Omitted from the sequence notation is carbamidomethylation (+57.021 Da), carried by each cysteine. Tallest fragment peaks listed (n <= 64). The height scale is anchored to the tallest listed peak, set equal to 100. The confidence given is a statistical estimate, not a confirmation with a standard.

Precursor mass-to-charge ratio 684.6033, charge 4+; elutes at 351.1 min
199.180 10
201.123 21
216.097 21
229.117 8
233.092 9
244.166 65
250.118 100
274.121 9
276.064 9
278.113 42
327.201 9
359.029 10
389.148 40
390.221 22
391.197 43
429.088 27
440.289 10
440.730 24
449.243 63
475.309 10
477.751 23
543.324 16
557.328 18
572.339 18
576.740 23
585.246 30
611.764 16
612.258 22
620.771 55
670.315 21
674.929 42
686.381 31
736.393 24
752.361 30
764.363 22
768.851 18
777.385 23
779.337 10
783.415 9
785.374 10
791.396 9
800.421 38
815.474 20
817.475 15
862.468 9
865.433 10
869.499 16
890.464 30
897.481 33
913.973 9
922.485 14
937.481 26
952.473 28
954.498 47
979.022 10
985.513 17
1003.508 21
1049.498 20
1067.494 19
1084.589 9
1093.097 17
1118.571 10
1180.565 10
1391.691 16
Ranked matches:
1) NYLCDLIESNHPIVLGPNNTNLPK (0.99)
Modifications: only the fixed ones; Elemental formula: C120H191N33O38S; Mass error: +3.4 ppm; Share of listed intensity explained: 49%; Backbone bonds with an ion: 11 of 23; Organism: Homo sapiens
Annotation:
199.180 10 unassigned
201.123 21 int(DL-CO)
216.097 21 int(NT)
229.117 8 int(DL)
233.092 9 unassigned
244.166 65 y(2)
250.118 100 a(2)
274.121 9 int(LC)
276.064 9 int(CD)
278.113 42 b(2)
327.201 9 unassigned
359.029 10 unassigned
389.148 40 int(LCD)
390.221 22 unassigned
391.197 43 b(3)
429.088 27 unassigned
440.289 10 unassigned
440.730 24 y(8)-NH3(2+)
449.243 63 y(8)(2+)
475.309 10 unassigned
477.751 23 y(9)(2+)
543.324 16 unassigned
557.328 18 unassigned
572.339 18 y(5)
576.740 23 unassigned
585.246 30 unassigned
611.764 16 unassigned
612.258 22 unassigned
620.771 55 unassigned
670.315 21 unassigned
674.929 42 unassigned
686.381 31 y(6)
736.393 24 unassigned
752.361 30 unassigned
764.363 22 unassigned
768.851 18 unassigned
777.385 23 unassigned
779.337 10 b(6)
783.415 9 unassigned
785.374 10 b(13)(2+)
791.396 9 unassigned
800.421 38 y(7)
815.474 20 unassigned
817.475 15 unassigned
862.468 9 unassigned
865.433 10 unassigned
869.499 16 unassigned
890.464 30 unassigned
897.481 33 y(8)
913.973 9 y(17)-NH3(2+)
922.485 14 y(17)(2+)
937.481 26 y(9)-NH3
952.473 28 unassigned
954.498 47 y(9)
979.022 10 y(18)(2+)
985.513 17 unassigned
1003.508 21 unassigned
1049.498 20 unassigned
1067.494 19 unassigned
1084.589 9 unassigned
1093.097 17 unassigned
1118.571 10 unassigned
1180.565 10 unassigned
1391.691 16 unassigned

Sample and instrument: Species: Homo sapiens. A methods benchmark asking whether a fast online 2D SCX-RP UHPLC-MS/MS workflow can match or beat long-gradient 1D RP UHPLC-MS/MS for proteome coverage, given total analysis time and sample amount. A human cell lysate digest was analysed by 1D runs with gradients from 45 to 600 min in triplicate, and by 2D runs with short or long gradients over SCX salt-step fractions. Experimental condition: material: cell lysate tryptic digest; method: 1D RP UHPLC-MS/MS, 600 min gradient. Fragment ions were generated by HCD.